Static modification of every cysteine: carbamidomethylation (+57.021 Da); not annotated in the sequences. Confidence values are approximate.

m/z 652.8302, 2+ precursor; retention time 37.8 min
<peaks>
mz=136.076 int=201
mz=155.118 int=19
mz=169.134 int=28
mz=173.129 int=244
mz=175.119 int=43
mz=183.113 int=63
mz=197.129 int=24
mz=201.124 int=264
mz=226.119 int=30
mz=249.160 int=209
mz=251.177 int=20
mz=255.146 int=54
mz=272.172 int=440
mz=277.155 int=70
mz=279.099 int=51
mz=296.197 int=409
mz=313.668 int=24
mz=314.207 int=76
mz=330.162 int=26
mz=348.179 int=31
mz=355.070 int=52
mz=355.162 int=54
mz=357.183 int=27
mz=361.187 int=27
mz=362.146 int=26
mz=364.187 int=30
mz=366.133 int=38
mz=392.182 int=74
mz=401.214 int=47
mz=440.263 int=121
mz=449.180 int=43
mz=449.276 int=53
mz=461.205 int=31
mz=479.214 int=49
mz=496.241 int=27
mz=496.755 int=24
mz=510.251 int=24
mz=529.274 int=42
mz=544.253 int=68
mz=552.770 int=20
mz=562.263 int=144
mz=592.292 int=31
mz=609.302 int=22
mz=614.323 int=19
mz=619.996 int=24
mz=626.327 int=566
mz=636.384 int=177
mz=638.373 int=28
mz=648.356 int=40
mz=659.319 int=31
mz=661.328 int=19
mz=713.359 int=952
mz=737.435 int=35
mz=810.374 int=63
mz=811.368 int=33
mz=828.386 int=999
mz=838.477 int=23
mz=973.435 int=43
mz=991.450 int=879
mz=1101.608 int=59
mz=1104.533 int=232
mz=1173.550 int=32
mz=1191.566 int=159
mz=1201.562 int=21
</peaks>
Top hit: LSLYDSPQEPR (prob. 0.99)
Monoisotopic mass: 1303.6408 Da; Matched intensity: 85%; Protein's organism: Homo sapiens; Measured neutral mass: 1303.646 Da
Interpreted peaks: 136.076 immonium Y; 173.129 a(2); 175.119 y(1); 183.113 b(2)-18; 201.124 b(2); 226.119 internal-PQ; 249.160 internal-LY-28; 255.146 y(2)-17; 272.172 y(2); 277.155 internal-LY; 279.099 internal-YD; 296.197 b(3)-18; 313.668 y(5)^2; 314.207 b(3); 348.179 y(6)-18^2; 355.162 internal-PQE; 357.183 y(6)^2; 364.187 internal-SLY; 366.133 internal-YDS; 392.182 internal-LYD; 401.214 y(3); 479.214 internal-SLYD; 529.274 y(4); 544.253 y(9)-17^2; 552.770 y(9)^2; 609.302 y(5)-17; 626.327 y(5); 713.359 y(6); 810.374 y(7)-18; 811.368 y(7)-17; 828.386 y(7); 973.435 y(8)-18; 991.450 y(8); 1104.533 y(9); 1173.550 y(10)-18; 1191.566 y(10)

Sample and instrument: The sample is from Homo sapiens. The method of fragmentation was HCD.